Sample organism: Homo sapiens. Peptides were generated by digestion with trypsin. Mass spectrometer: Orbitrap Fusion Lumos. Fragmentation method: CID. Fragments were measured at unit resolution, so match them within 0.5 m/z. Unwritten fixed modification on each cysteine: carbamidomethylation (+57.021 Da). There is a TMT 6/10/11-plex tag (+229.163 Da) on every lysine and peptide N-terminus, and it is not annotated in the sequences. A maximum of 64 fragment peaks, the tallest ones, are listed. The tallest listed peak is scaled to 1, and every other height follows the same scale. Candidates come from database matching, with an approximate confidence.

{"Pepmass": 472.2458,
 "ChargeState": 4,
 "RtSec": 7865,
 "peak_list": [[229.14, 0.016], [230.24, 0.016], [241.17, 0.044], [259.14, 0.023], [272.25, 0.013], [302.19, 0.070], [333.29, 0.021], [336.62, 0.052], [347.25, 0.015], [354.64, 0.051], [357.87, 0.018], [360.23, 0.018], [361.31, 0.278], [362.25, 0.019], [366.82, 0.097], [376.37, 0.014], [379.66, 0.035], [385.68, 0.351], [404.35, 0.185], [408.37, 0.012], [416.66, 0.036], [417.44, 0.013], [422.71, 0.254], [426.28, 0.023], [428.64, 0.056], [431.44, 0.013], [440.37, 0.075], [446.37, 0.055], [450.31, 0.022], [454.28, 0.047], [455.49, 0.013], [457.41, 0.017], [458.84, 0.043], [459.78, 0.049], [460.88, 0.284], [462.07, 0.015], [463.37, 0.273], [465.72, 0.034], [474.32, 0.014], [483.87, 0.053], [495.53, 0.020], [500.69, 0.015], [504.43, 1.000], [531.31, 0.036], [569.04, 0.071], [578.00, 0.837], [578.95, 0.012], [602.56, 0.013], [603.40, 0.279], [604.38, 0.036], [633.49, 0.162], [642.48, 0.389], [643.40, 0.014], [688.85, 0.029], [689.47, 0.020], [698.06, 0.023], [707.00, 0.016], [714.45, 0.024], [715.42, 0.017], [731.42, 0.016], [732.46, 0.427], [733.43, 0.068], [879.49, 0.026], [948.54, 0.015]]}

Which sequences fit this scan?
MLEEFSLVVHHCR
Match confidence: confident

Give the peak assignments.
333.29 = a1, 361.31 = b1, 362.25 = b1 isotope, 366.82 = b4++, 385.68 = y9+++, 404.35 = y6++, 422.71 = y10-H2O+++, 446.37 = a2, 454.28 = y3-H2O, 460.88 = y7++, 483.87 = b6++, 504.43 = y8++, 578.00 = y9++, 603.40 = b3, 604.38 = b3 isotope, 633.49 = y10-H2O++, 642.48 = y10++, 714.45 = b4-H2O, 732.46 = b4, 733.43 = b4 isotope, 879.49 = b5

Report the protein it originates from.
Outer kinetochore KNL1 complex subunit KNL1 (KNL1, Q8NG31), residues 2225 to 2237.

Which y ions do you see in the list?
y6, y7, y8, y9 and y10.

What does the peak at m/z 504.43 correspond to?
You are looking at y8++ at m/z 504.43, which corresponds to the last 8 residues (SLVVHHCR), charge 2+.

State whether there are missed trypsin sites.
No site was missed.